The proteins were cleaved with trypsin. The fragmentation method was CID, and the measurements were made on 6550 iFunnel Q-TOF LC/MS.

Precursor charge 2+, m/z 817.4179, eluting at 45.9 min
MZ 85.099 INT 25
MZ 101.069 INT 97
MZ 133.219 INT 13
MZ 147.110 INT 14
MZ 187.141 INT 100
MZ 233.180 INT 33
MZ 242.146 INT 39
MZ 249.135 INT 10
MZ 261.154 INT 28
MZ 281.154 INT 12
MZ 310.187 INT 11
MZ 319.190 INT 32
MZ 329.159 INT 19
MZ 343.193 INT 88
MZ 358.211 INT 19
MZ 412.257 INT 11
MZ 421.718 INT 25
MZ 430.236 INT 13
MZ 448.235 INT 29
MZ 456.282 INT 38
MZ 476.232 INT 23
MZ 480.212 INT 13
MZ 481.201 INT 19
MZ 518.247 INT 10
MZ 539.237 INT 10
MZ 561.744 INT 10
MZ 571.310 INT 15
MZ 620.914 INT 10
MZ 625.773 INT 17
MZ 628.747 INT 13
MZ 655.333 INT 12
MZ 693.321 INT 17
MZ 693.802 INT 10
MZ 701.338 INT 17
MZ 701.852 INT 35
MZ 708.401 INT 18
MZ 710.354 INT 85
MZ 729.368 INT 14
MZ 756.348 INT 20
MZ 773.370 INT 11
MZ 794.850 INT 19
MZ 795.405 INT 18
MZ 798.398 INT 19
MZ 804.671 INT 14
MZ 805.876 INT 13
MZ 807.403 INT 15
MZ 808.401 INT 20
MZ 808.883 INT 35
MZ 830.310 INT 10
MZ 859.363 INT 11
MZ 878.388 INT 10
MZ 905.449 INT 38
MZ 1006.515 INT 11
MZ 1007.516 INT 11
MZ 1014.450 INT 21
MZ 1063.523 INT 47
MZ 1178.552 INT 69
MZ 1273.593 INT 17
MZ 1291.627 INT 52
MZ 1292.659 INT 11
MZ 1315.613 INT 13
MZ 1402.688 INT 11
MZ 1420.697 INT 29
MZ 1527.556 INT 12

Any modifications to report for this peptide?
No, nothing to report.

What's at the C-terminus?
Residue: lysine (K).

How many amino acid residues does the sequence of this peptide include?
It contains 15 residues.

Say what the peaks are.
101.07 [imm Q], 147.11 [y(1)], 187.14 [a(2)], 242.15 [int. LQ], 319.19 [y(3)], 343.19 [b(3)], 430.24 [y(4)-18], 448.24 [y(4)], 456.28 [b(4)], 571.31 [b(5)], 701.34 [y(13)-18^2+], 701.85 [y(13)-17^2+], 710.35 [y(13)^2+], 729.37 [b(7)], 798.40 [b(8)-18], 808.40 [p-18^2+], 905.45 [y(8)], 1006.52 [y(9)], 1007.52 [y(9) M+1], 1063.52 [y(10)], 1178.55 [y(11)], 1291.63 [y(12)], 1315.61 [b(12)], 1402.69 [y(13)-17]

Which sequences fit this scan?
TLQIDGTSEQIETAK (prob. 99%)

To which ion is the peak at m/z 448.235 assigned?
Peak at m/z 448.235, assigned y(4): the last 4 residues (ETAK), charge 1+.